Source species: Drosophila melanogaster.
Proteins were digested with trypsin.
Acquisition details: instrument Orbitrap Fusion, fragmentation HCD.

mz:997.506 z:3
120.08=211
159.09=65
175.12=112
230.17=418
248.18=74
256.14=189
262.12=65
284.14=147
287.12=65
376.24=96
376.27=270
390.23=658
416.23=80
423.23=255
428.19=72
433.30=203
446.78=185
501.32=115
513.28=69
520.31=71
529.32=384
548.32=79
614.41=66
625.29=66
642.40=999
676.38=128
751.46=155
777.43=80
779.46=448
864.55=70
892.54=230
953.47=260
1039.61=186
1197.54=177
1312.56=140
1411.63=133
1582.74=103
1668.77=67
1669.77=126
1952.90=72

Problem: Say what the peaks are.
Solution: [(175.12, "y1+ +R"), (423.23, "y3+ +TF"), (625.29, "y5+ +SD"), (953.47, "y8+ +SQL"), (1197.54, "y10+ +ED"), (1312.56, "y11+ +D"), (1411.63, "y12+ +V"), (1668.77, "y15+ +SGI"), (416.23, "b2+ +[+229.1629]-EG"), (529.32, "b3+ +I"), (642.40, "b4+ +L"), (779.46, "b5+ +H"), (390.23, "b5++"), (892.54, "b6+ +L"), (446.78, "b6++"), (1039.61, "b7+ +F"), (520.31, "b7++"), (501.32, "a3+"), (614.41, "a4+"), (751.46, "a5+"), (864.55, "a6+"), (256.14, "int(PW-CO)"), (284.14, "int(PW)"), (428.19, "int(PWSG)"), (120.08, "F immonium"), (159.09, "W immonium"), (230.17, "intact tag"), (1669.77, "y15+ isotope")]

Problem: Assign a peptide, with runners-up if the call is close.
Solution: [+229.1629]-EGILHLFPWSGIVDEDSQLSDTFR (confidence 99%)